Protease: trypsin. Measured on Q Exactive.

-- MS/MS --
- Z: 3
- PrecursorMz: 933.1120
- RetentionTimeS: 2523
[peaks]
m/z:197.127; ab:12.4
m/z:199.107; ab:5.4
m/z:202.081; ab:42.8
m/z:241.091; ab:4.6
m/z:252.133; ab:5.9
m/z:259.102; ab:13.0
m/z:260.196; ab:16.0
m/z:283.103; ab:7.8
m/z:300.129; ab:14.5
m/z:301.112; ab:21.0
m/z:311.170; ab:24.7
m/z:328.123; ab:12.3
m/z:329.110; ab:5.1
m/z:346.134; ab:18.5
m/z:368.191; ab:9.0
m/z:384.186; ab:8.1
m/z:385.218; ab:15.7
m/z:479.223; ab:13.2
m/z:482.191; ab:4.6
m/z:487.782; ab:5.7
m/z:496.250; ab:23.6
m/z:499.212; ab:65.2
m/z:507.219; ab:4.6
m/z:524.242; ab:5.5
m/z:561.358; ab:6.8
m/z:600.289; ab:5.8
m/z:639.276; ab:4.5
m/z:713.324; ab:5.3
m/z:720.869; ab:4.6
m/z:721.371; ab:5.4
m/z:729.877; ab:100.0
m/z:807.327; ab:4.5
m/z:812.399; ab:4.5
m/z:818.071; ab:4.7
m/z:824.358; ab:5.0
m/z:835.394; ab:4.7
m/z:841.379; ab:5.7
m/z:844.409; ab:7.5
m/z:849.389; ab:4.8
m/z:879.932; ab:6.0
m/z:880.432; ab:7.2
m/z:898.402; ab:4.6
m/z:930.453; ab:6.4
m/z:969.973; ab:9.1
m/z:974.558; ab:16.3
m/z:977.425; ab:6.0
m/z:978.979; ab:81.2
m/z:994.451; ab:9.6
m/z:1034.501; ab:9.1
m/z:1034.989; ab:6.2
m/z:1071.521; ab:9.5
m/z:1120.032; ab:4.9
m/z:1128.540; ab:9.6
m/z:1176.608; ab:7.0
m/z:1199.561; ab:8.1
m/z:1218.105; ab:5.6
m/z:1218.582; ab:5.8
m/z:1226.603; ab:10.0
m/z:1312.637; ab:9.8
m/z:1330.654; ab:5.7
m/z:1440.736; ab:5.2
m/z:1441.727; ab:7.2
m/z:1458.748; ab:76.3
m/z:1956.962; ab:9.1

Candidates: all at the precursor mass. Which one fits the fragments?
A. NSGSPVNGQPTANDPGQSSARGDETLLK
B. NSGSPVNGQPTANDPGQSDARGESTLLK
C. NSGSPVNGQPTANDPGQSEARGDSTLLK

Selected: B, NSGSPVNGQPTANDPGQSDARGESTLLK.

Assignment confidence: confident
Assigned peaks:
mz,ion
260.20,y2 +LK
561.36,y5 +STL
974.56,y9
487.78,y9 2+
1176.61,y11 +SD
1458.75,y14 +PGQ
729.88,y14 2+
844.41,y16 2+ +ND
879.93,y17 2+ +A
930.45,y18 2+ +T
1956.96,y19 +P
978.98,y19 2+
1071.52,y21 2+ +GQ
1128.54,y22 2+ +N
1226.60,y24 2+ +PV
202.08,b2 +NS
259.10,b3 +G
346.13,b4 +S
713.32,b8
841.38,b9 +Q
1440.74,y14-H2O
1441.73,y14-NH3
720.87,y14-H2O 2+
969.97,y19-H2O 2+
1034.50,y20-NH3 2+
1120.03,y22-NH3 2+
241.09,b3-H2O
328.12,b4-H2O
329.11,b4-NH3
524.24,b6-H2O
639.28,b7-NH3
197.13,PV internal
199.11,PT internal
300.13,NGQ internal
301.11,AND internal
311.17,PVN internal
368.19,PVNG internal
384.19,GQPT internal
496.25,PVNGQ internal
499.21,PTAND internal
721.37,y14-H2O 2+ 13C
880.43,y17 2+ 13C